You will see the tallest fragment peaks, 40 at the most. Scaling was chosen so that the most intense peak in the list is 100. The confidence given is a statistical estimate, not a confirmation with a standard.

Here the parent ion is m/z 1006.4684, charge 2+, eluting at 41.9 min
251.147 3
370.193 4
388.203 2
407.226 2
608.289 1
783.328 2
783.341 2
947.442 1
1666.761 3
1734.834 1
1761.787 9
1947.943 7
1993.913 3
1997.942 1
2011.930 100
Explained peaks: b2 = 251.15; b3-H2O = 370.19; b3 = 388.20; b5 = 608.29; y6 = 783.34; y14 = 1761.79; precursor = 2011.93
Call: HLHGYDFFVIAM[+15.9949]DQFR - probable
Modified residues: oxidation on M12 | Elemental formula: C94H130N24O24S | Precursor mass error: -9.3 ppm | Matched intensity: 86% | Cleavages seen: 4 of 15 | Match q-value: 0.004 | Source protein: Laccase BP76 (A0A0S3AND7) | Location: 546-561 | Cleavage: one end was not made by the enzyme

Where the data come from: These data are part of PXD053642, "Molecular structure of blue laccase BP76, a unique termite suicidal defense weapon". The sample originates from Neocapritermes taracua. Recorded for this sample: material: purified blue laccase BP76 protein; extract: LysC and trypsin digest. The peptides come from proteins digested with trypsin. Measured on timsTOF SCP.